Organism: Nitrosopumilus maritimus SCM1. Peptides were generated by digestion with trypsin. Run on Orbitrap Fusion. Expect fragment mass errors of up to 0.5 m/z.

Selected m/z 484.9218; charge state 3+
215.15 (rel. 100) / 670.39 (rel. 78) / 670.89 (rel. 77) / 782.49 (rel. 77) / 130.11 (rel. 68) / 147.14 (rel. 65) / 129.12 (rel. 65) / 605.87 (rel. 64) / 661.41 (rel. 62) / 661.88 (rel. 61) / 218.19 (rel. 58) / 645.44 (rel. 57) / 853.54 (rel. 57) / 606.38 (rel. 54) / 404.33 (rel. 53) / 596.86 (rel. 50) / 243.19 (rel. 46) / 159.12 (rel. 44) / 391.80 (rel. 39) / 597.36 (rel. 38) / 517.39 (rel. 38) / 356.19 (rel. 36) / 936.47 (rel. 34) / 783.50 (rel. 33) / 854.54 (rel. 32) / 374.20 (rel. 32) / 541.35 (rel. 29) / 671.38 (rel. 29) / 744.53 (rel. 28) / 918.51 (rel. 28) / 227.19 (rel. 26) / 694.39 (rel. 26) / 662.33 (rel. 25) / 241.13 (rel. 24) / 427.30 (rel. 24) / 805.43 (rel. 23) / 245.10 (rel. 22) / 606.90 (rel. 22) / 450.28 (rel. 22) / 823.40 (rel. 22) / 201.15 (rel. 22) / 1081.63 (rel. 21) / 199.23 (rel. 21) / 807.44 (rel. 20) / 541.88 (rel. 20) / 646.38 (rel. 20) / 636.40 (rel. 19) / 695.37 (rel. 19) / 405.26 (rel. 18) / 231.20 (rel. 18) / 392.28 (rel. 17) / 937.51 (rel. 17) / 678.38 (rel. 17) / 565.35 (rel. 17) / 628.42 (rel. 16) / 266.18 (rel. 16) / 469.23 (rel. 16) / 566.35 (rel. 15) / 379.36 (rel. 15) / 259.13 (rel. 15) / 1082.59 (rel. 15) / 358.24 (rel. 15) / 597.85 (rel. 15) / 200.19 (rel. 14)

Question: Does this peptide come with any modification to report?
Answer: None to report.

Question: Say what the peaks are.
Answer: y1-H2O = 129.12, y1 = 147.14, Imm-W = 159.12, y2-NH3 = 201.15, a2 = 215.15, y2 = 218.19, b2 = 243.19, y6++ = 391.80, y3 = 404.33, y3 isotope = 405.26, y7++ = 427.30, y4 = 517.39, y9++ = 541.35, y10++ = 605.87, y5-NH3 = 628.42, y5 = 645.44, y5 isotope = 646.38, y11++ = 670.39, y6 = 782.49, y6 isotope = 783.50, y7 = 853.54, y7 isotope = 854.54, b8-H2O = 918.51, b8 = 936.47, b8 isotope = 937.51, y9 = 1081.63, y9 isotope = 1082.59

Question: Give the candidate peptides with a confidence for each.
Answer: IEEDLAHQIWAK
P(correct): 99%
Could also be: nothing close

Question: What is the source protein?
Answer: Large ribosomal subunit protein eL31 (rpl31e, A9A1I0), residues 47 to 58.

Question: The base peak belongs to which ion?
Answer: m/z 215.15 represents a2, namely the first 2 residues (IE), charge 1+, minus CO.

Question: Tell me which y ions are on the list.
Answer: y1, y2, y3, y4, y5, y6, y7, y9, y10 and y11.

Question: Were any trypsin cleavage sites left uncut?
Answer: No, none.